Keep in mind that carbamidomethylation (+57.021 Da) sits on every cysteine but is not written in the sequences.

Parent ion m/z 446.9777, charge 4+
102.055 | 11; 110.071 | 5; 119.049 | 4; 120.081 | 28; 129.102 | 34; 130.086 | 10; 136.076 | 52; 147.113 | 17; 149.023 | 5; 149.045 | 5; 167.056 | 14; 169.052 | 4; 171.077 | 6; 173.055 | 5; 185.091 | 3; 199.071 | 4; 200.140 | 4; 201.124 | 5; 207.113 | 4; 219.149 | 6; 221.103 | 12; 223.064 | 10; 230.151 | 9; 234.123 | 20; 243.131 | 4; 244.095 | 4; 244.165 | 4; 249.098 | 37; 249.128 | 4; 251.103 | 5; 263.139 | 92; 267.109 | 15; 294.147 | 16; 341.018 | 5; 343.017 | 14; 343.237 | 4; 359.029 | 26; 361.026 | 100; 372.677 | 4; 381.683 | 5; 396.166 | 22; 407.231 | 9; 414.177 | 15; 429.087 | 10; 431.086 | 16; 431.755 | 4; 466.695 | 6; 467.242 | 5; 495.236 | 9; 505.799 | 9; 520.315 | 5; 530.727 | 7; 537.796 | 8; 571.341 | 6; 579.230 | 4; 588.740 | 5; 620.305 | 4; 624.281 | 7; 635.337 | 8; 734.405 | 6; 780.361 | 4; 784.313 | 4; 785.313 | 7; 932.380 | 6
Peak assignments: nothing assigned
Sequences that fit: unknown

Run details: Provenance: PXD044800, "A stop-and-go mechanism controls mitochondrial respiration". The sample derives from Saccharomyces cerevisiae. Mitochondria solubilised in digitonin for blue-native PAGE slices, or in Laemmli buffer for SDS-PAGE sections; in-gel tryptic digestion; nano-LC C18 reversed phase; Orbitrap Exploris 480, positive mode, data-dependent HCD MS/MS, label-free. Experimental condition: material: mitochondria. The peptides result from digestion with trypsin. Recorded on Orbitrap Exploris 480.